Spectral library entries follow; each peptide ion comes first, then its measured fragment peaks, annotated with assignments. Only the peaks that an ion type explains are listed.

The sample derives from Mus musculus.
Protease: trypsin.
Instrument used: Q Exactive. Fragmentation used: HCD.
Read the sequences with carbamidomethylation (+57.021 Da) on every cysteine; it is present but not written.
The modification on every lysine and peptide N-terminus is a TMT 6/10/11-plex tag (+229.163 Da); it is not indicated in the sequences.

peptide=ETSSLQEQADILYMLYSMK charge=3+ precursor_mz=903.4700
• 101.071 — 67 (imm. Q)
• 136.076 — 240 (imm. Y)
• 200.103 — 76 (QA internal)
• 201.123 — 63 (SL internal)
• 227.175 — 44 (IL internal)
• 229.119 — 57 (DI internal)
• 230.170 — 469 (whole tag)
• 240.098 — 412 (QE-H2O internal)
• 242.150 — 59 (LQ internal)
• 249.160 — 94 (LY-CO internal)
• 258.109 — 269 (QE internal)
• 267.116 — 84 (YM-CO internal)
• 277.155 — 112 (LY internal)
• 295.112 — 60 (YM internal)
• 315.130 — 199 (QAD internal)
• 359.213 — 77 (b1)
• 368.157 — 48 (QEQ-H2O internal)
• 376.276 — 1000 (y1)
• 386.167 — 57 (QEQ internal)
• 444.173 — 123 (EQAD internal)
• 460.262 — 59 (b2)
• 507.317 — 636 (y2)
• 547.293 — 121 (b3)
• 594.349 — 689 (y3)
• 616.314 — 233 (b4-H2O)
• 634.325 — 436 (b4)
• 719.413 — 66 (a5)
• 729.398 — 111 (b5-H2O)
• 747.409 — 488 (b5)
• 757.412 — 456 (y4)
• 870.495 — 120 (y5)
• 875.467 — 702 (b6)
• 1001.536 — 48 (y6)
• 1004.511 — 227 (b7)
• 1132.569 — 48 (b8)
• 1318.633 — 121 (b10)
• 1319.641 — 124 (b10 M+1)
Est. probability: 99%